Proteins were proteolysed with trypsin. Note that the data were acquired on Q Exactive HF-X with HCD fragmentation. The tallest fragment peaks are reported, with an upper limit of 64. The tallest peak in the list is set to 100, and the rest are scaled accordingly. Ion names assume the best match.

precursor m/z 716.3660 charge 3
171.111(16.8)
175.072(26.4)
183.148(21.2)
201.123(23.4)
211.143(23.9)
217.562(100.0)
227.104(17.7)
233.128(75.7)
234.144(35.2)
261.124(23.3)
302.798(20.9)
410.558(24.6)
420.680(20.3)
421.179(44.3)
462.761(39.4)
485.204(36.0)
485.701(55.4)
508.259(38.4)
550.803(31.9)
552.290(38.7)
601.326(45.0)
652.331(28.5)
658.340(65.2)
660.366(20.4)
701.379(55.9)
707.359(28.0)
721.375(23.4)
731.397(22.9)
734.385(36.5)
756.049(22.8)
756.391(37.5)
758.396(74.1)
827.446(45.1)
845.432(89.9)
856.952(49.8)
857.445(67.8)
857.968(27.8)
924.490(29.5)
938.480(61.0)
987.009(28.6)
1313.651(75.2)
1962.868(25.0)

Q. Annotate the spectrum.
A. {"y2": 234.14, "y7": 701.38, "y8": 758.40, "y9": 845.43, "y13": 1313.65, "y14(2+)": 721.38, "y17(2+)": 856.95, "y18(2+)": 938.48, "y19(2+)": 987.01, "y19(3+)": 658.34, "b2": 175.07, "b17(2+)": 857.45, "internal PYGTLK": 660.37}

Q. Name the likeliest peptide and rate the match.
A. SSPYGTLKPEEISGPGLAESK 99%